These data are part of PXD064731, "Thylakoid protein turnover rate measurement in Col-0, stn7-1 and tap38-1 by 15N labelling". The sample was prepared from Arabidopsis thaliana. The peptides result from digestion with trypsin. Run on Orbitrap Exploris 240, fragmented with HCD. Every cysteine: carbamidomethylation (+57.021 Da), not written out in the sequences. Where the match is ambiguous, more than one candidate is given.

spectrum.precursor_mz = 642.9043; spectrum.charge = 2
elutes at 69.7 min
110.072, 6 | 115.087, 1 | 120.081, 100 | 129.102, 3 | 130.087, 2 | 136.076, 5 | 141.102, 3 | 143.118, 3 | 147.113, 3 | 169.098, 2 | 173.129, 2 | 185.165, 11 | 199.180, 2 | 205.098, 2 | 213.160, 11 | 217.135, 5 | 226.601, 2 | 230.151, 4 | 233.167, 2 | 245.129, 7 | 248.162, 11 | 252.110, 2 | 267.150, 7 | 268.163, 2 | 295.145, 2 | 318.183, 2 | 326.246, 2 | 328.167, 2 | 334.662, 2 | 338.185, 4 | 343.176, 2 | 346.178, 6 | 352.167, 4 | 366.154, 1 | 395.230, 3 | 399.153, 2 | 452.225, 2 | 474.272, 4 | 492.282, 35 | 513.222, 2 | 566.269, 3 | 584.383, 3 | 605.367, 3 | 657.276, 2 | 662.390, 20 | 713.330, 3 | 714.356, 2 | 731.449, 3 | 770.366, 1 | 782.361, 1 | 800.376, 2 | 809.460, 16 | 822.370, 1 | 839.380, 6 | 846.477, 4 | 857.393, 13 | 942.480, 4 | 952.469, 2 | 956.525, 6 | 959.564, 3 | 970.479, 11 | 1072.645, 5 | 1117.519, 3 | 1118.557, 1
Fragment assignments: F immonium 120.081; a2 185.165; b2 213.160; y10 1072.645; y8 846.477; y9 959.564; y6 584.383; y1-H2O 129.102; y1 147.113; y7 731.449; b3 326.246; y1-NH3 130.087
Rank 1: IVLLDFPVAAVK [very high]
Modified residues: none
Calculated monoisotopic mass: 1283.7853 Da
Cleavages seen: 6 of 11
Another precursor seems to contribute: TVHNNFSGLFFGLPFTK/3 at m/z 642.67, with y2 248.162; b3 338.185; y3 395.230; b4 452.225; y4 492.282; b5 566.269; y5 605.367; y6 662.390; b7 800.376; y7 809.460; b8 857.393; y8 956.525; b9 970.479